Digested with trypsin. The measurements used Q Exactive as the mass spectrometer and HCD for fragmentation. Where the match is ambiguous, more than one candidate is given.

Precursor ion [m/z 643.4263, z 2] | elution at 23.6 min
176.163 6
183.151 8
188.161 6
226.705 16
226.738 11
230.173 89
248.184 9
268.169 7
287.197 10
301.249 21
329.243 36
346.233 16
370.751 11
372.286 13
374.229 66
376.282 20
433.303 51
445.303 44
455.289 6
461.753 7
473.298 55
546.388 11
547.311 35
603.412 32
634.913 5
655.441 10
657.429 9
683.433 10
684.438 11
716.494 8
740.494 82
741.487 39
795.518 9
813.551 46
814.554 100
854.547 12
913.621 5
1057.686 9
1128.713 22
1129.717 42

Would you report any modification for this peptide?
Yes: a TMT 6/10/11-plex tag on the N-terminus and a TMT 6/10/11-plex tag on K9.

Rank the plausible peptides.
(+229.16)-GSVPIGIGK(+229.16)
ID confidence: very strong

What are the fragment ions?
230.17 = cleaved tag, 268.17 = int(PIG), 287.20 = b1, 346.23 = a2, 374.23 = b2, 376.28 = y1, 433.30 = y2, 445.30 = a3, 455.29 = b3-H2O, 473.30 = b3, 546.39 = y3, 603.41 = y4, 634.91 = precursor-NH3++, 655.44 = a5, 683.43 = b5, 716.49 = y5, 813.55 = y6

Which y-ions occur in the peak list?
y1, y2, y3, y4, y5 and y6.

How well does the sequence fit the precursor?
The error is +16.3 ppm relative to the theoretical m/z of 643.4158.

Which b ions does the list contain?
b1, b2, b3 and b5.